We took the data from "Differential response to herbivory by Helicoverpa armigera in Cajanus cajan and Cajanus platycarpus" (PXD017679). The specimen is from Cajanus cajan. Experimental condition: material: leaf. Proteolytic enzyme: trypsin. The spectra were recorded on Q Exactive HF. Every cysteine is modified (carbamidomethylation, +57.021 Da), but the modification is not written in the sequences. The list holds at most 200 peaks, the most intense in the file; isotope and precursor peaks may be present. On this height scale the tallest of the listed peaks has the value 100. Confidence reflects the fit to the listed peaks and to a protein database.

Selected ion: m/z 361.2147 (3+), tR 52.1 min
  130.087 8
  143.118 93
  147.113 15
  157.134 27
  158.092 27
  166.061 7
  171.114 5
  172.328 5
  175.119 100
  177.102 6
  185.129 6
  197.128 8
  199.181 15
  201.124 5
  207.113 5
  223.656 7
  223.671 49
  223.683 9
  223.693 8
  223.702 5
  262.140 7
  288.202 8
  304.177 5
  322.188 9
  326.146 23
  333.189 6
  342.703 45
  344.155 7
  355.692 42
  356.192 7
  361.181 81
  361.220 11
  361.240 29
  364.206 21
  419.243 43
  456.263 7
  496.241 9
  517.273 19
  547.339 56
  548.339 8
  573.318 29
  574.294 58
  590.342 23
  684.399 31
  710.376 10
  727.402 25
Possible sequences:
1. GIALHK(+43.01)MIR | 90%
Mass error: -0.3 ppm
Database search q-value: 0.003
Order not fixed by the main ion series: G1-I2, A3-L4
Fragment matches:
175.119,y1
143.118,a2
419.243,y3
355.692,y5-NH3²⁺
573.318,y4-NH3
158.092,y1-NH3
157.134,internal IA-CO
727.402,y5
590.342,y4
364.206,y5²⁺
710.376,y5-NH3
322.188,internal ALH
288.202,y2
356.192,y5-NH3²⁺ iso1
456.263,y7²⁺
185.129,internal IA
171.114,b2